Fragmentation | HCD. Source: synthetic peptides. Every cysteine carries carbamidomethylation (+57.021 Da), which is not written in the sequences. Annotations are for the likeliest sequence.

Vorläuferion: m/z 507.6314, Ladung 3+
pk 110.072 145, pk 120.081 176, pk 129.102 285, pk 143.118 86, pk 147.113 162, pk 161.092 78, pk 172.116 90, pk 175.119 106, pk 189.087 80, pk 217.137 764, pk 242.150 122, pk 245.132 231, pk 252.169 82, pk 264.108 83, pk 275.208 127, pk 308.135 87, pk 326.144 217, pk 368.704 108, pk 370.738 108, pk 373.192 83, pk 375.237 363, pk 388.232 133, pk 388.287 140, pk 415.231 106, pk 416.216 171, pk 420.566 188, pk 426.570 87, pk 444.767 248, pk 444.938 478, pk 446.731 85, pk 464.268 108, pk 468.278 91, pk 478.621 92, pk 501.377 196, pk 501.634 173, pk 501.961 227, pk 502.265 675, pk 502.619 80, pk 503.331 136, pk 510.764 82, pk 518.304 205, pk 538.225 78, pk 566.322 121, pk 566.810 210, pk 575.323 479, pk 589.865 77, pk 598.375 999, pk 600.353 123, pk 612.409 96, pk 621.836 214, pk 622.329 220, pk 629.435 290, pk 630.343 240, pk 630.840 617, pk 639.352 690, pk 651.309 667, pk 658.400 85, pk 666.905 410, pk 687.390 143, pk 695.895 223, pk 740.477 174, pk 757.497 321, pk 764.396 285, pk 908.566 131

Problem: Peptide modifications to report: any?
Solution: No.

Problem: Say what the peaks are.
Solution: 598.375 is y10++, 651.309 is b6, 444.938 is y11+++, 666.905 is y11++, 757.497 is y6, 629.435 is y5, 764.396 is b7, 129.102 is y1-H2O, 501.961 is precursor-NH3+++, 326.144 is b3, 501.377 is y4, 501.634 is precursor-H2O+++, 147.113 is y1, 110.072 is Imm-H, 275.208 is y2, 370.738 is y6-NH3++, 612.409 is y5-NH3, 478.621 is y12+++, 308.135 is b3-H2O, 446.731 is b8++, 510.764 is b9++, 189.087 is b2, 161.092 is a2, 538.225 is b5, 589.865 is y10-NH3++

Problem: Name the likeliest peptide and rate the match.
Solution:
  STHPDLIQQIIKK (prob. 0.99)